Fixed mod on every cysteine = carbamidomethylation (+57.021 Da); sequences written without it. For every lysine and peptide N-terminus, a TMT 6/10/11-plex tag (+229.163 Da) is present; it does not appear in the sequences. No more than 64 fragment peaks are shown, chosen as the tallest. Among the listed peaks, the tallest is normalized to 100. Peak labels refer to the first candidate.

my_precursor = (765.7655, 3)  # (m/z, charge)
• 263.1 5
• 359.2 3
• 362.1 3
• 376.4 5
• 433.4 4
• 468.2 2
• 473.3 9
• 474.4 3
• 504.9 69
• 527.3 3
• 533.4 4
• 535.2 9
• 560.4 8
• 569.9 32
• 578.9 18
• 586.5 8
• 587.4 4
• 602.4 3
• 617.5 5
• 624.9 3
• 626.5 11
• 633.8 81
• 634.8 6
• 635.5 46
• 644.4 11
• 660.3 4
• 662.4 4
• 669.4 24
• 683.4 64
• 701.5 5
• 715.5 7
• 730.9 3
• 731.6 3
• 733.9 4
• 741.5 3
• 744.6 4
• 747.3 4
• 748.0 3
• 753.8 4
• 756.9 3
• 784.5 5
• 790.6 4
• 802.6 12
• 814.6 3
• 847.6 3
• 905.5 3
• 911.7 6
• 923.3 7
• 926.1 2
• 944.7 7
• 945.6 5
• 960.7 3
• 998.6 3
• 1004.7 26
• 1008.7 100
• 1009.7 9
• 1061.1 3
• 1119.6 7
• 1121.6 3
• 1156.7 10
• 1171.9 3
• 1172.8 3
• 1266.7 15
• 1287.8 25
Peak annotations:
473.3 → y4
701.5 → y6
814.6 → y7
911.7 → y8
1008.7 → y9
504.9 → y9^2+
715.5 → b5
802.6 → b6
1287.8 → b11
644.4 → b11^2+
741.5 → b13^2+
1004.7 → b18^2+
784.5 → b6-H2O
1156.7 → b10-H2O
578.9 → b10-H2O^2+
635.5 → b11-H2O^2+
474.4 → y4 M+1
1009.7 → y9 M+1
Call: GLSDISPSTSLPPLVEGQLR
Estimated probability: 99%
Close rivals: none close
Modified residues: only the fixed ones
Molecular formula: C98[13C]4H172N25[15N]O33
Precursor mass error: +2.7 ppm
Cleavages seen: 8 of 19
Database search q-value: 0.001
Source protein: C2 domain-containing protein 3 (C2CD3, Q4AC94)
Location: 19-38
Protein's organism: Homo sapiens
Observed mass: 2294.275 Da
Order not shown by the fragments: G1-I5, P7-L11, V15-E16, G17-Q18, L19-R20

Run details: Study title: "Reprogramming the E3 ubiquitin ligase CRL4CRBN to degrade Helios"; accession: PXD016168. Material from Homo sapiens was analysed. The protease here was trypsin. The instrument in this experiment was Orbitrap Fusion Lumos; ions were fragmented by CID. Fragments were measured at unit resolution, so match them within 0.5 m/z.